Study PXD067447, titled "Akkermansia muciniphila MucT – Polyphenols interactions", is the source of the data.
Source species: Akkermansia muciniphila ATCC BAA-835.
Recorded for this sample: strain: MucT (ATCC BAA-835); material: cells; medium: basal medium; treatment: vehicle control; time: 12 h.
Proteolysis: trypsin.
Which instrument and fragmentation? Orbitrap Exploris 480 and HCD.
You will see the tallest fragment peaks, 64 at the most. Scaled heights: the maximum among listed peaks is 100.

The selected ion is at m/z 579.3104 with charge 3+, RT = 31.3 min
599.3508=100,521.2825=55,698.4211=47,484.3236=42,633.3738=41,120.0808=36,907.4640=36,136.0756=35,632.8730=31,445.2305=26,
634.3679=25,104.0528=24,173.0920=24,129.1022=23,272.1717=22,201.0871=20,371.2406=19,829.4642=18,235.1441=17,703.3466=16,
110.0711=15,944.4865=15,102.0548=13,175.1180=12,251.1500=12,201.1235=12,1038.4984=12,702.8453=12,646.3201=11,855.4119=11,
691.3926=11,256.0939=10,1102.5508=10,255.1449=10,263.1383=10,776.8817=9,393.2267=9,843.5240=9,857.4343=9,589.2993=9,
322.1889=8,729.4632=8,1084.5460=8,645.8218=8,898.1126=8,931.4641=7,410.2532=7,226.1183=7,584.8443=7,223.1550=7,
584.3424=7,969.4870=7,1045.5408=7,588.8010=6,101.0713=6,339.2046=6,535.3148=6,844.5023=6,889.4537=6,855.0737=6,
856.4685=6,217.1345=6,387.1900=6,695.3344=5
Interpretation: HLAAQIGTDMVDIVPR (confidence 0.99)
PTMs: none
Formula: C75H126N22O23S
Calculated mass: 1734.9087 Da
Backbone bonds with an ion: 14 of 15
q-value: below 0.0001
Protein: Ferredoxin (Amuc_1611, B2ULY7)
Organism: Akkermansia muciniphila
Observed mass: 1734.909 Da
Marked peaks:
mz,ion
599.3508,y5
521.2825,b5
698.4211,y6
484.3236,y4
907.4640,b9
445.2305,b9-H2O(2+)
634.3679,b6
104.0528,imm. M
272.1717,y2
371.2406,y3
829.4642,y7
110.0711,imm. H
944.4865,y8
175.1180,y1
251.1500,b2
1038.4984,b10
691.3926,b7
1102.5508,y10
255.1449,y2-NH3
393.2267,b4
322.1889,b3
1084.5460,y10-H2O
223.1550,a2
1045.5408,y9
101.0713,imm. Q
889.4537,b9-H2O
387.1900,int IGTD